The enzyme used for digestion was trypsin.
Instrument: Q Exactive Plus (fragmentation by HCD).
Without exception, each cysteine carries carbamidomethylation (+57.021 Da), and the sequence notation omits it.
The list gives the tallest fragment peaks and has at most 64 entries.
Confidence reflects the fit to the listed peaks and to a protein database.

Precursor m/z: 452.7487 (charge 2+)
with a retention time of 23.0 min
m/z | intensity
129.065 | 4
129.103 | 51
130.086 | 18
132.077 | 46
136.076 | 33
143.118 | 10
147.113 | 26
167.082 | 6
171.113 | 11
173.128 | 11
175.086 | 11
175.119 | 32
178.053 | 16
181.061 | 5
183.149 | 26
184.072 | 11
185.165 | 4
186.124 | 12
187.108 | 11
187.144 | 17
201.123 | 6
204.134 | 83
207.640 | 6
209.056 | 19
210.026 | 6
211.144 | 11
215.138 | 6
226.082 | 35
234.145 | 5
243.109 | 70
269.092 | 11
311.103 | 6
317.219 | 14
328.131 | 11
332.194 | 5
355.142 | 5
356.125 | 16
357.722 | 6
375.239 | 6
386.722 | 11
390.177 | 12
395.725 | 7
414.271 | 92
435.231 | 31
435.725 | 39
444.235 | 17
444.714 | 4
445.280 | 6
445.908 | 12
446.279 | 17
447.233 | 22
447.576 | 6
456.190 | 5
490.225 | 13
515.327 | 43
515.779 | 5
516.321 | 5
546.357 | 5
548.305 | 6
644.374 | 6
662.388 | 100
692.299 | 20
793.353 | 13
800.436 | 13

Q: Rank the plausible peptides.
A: NQFTPIGK [very high]

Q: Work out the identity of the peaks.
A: 129.103 = y1-H2O; 130.086 = y1-NH3; 143.118 = internal IG-CO; 147.113 = y1; 171.113 = internal IG; 183.149 = internal PI-CO; 186.124 = y2-H2O; 187.108 = y2-NH3; 204.134 = y2; 207.640 = y4++; 211.144 = internal PI; 226.082 = b2-NH3; 243.109 = b2; 317.219 = y3; 386.722 = y7-H2O++; 390.177 = b3; 395.725 = y7++; 414.271 = y4; 444.235 = parent-NH3++; 644.374 = y6-H2O; 662.388 = y6

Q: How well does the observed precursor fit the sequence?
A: The m/z calculates to 452.7480, so the error is +1.6 ppm.

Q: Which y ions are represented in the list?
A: y1, y2, y3, y4, y6 and y7.